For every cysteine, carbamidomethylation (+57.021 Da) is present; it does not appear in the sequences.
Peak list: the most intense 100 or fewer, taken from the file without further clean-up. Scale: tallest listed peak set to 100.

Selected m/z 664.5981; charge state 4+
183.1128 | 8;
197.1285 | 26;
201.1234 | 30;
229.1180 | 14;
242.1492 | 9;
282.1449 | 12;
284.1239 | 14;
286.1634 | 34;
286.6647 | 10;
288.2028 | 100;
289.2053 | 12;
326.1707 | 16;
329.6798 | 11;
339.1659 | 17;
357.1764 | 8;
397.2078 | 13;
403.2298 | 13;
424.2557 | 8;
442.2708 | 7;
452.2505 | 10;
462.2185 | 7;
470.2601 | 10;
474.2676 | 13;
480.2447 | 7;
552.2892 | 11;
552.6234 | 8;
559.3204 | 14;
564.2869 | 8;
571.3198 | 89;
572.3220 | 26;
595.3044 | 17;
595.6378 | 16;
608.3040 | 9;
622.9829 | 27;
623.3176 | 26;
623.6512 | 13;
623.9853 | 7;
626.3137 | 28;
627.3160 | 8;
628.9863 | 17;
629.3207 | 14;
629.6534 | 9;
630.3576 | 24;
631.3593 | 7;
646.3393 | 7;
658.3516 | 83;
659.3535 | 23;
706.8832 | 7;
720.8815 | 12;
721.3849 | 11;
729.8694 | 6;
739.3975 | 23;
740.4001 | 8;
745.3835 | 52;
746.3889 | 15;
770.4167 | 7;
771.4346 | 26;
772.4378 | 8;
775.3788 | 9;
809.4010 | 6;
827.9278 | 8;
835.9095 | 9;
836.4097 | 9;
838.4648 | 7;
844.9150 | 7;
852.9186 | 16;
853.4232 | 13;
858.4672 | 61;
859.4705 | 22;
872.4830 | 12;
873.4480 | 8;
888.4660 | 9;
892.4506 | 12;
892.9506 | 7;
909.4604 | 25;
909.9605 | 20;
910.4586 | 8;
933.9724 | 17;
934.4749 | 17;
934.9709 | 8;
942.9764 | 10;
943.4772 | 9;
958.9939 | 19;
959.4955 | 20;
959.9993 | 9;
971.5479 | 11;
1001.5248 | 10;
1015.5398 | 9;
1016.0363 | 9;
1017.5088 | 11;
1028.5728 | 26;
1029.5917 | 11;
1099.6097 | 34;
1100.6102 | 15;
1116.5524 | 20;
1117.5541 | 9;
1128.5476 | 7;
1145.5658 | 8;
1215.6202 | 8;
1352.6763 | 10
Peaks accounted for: 183.11 int. LS-H2O, 197.13 b2, 201.12 int. LS, 229.12 int. VE, 242.15 int. QI, 284.12 int. PAD, 286.16 y5 2+, 286.66 y5 2+ M+1, 288.20 y2, 289.21 y2 M+1, 326.17 b3, 329.68 y6 2+, 397.21 b4, 403.23 y3, 474.27 y4, 480.24 b5-H2O, 552.29 b15 3+, 552.62 b15 3+ M+1, 571.32 y5, 572.32 y5 M+1, 595.30 b16 3+, 595.64 b16 3+ M+1, 626.31 b6, 627.32 b6 M+1, 628.99 b17 3+, 629.32 b17 3+ M+1, 629.65 b17 3+ M+2, 658.35 y6, 659.35 y6 M+1, 720.88 b13 2+, 721.38 b13 2+ M+1, 739.40 b7, 740.40 b7 M+1, 770.42 b14 2+, 771.43 y7, 772.44 y7 M+1, 809.40 y14 2+, 827.93 b15 2+, 838.46 b8, 852.92 y15 2+, 853.42 y15 2+ M+1, 872.48 y8, 892.45 b16 2+, 892.95 b16 2+ M+1, 909.46 y16 2+, 909.96 y16 2+ M+1, 910.46 y16 2+ M+2, 933.97 b17-H2O 2+, 934.47 b17-H2O 2+ M+1, 934.97 b17-H2O 2+ M+2, 942.98 b17 2+, 943.48 b17 2+ M+1, 958.99 y17 2+, 959.50 y17 2+ M+1, 960.00 y17 2+ M+2, 1001.52 y9, 1015.54 y18 2+, 1016.04 y18 2+ M+1, 1116.55 y10, 1117.55 y10 M+1, 1215.62 y11, 1352.68 y12
Assignment: PVEATQIVLSHQHVDETLSPADIR 99%
PTMs: none; Chemical formula: C115H187N33O39; Monoisotopic mass: 2654.3664 Da; Cleavages seen: 19 of 23; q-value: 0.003; Precursor neutral mass: 2654.363 Da; Residues the ladder does not order: P1-V2, T5-Q6, H11-Q12, I23-R24

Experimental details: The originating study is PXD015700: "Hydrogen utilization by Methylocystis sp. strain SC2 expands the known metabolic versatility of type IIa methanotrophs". The sample derives from Methylocystis hydrogenophila. The sample: strain: SC2; material: cells. Digestion: trypsin. Data acquired on Q Exactive.